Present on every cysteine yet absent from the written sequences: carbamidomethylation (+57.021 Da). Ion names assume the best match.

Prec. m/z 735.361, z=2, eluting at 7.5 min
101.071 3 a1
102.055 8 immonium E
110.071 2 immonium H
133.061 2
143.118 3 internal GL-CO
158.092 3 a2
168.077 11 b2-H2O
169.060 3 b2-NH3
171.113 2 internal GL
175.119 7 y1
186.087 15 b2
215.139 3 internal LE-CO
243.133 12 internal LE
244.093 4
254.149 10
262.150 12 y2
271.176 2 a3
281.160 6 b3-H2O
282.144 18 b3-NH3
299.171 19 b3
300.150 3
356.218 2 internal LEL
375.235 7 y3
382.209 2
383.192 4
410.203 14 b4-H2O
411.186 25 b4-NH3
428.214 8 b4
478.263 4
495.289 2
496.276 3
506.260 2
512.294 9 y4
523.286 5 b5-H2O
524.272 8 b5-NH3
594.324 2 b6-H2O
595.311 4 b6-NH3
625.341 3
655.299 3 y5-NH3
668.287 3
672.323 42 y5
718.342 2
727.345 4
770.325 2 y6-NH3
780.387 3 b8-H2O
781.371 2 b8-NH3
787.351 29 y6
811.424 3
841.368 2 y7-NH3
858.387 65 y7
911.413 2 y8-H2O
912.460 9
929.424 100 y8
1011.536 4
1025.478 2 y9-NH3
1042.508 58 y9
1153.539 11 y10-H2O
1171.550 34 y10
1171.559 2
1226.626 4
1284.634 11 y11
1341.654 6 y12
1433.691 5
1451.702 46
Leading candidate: QGLELAADCHLSR (99%)
Modified residues: only the fixed ones; Matched intensity: 83%; Bond coverage: 12 of 12; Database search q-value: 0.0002; Observed mass: 1468.707 Da; Stretches of unproven order: none

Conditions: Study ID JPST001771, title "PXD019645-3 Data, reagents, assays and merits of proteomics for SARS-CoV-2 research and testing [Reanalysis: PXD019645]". Sample conditions: material: cells. Proteins were subjected to digestion with trypsin. Source instrument: Orbitrap Fusion Lumos.